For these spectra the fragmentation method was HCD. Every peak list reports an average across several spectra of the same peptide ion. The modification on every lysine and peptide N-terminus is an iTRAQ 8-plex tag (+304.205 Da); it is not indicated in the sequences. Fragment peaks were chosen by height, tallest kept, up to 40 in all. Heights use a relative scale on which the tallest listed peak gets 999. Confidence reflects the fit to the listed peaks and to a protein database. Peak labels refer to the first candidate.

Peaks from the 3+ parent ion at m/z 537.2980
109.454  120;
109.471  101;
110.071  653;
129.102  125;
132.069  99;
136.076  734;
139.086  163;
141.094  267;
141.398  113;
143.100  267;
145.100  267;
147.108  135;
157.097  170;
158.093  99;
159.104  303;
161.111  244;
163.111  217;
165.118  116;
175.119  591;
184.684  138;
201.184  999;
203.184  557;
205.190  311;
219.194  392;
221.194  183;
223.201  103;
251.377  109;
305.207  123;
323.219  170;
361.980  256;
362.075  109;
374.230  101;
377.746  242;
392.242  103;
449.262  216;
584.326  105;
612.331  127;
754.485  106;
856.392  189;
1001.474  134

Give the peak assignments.
175.119 is y1 +R, 754.485 is y3 +FK, 377.746 is y3^2, 392.242 is b1 +S, 449.262 is b2 +G, 612.331 is b3 +Y, 856.392 is b5 +ED, 158.093 is y1-NH3, 584.326 is a3, 136.076 is imm. Y, 305.207 is whole tag

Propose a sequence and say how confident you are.
1) SGYEDFKR (99%)

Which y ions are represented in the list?
y1 and y3.

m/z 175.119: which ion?
The peak at m/z 175.119 belongs to y1, i.e. the last residue (R), charge 1+.